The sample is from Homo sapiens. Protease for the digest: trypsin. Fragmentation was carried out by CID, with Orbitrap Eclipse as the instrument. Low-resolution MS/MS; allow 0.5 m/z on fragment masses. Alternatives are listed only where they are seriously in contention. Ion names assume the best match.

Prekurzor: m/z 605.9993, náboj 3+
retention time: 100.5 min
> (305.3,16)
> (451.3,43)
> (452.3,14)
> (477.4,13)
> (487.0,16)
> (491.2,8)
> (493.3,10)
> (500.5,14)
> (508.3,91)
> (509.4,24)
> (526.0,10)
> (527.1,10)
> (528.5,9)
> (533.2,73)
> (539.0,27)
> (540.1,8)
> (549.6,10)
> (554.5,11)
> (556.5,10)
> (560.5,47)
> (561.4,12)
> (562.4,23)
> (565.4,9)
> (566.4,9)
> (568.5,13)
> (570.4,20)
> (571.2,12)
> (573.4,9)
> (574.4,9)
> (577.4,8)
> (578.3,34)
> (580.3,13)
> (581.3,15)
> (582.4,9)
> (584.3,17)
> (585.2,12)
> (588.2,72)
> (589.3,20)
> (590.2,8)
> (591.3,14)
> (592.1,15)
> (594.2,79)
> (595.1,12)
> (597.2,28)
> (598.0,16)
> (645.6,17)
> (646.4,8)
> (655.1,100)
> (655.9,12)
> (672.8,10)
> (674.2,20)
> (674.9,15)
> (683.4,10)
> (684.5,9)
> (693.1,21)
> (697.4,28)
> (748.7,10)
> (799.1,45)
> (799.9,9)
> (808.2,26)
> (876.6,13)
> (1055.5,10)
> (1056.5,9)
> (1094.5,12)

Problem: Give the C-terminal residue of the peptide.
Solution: Lysine, symbol K.

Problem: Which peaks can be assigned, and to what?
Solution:
451.3,y1 +K[TMTpro]
508.3,y2 +G
487.0,y6^2+
560.5,y7^2+ +F
645.6,y9^2+ +AV
808.2,y12^2+ +PVE
697.4,b7
1094.5,b10 +FSY
655.1,b12^2+ +LT
683.4,b13^2+ +G
591.3,y3-18
799.1,y12-18^2+
580.3,b6-18
452.3,y1 13C
509.4,y2 13C

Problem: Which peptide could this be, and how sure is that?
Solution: NSPVEAVFSYLTGK[TMTpro]
Reliability: almost certain, 99%

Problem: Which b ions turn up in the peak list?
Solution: b7, b10, b12 and b13.

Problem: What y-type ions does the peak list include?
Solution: y1, y2, y6, y7, y9 and y12.

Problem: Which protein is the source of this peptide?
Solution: Nuclear pore complex protein Nup98-Nup96 (NUP98, P52948), residues 1328 to 1341.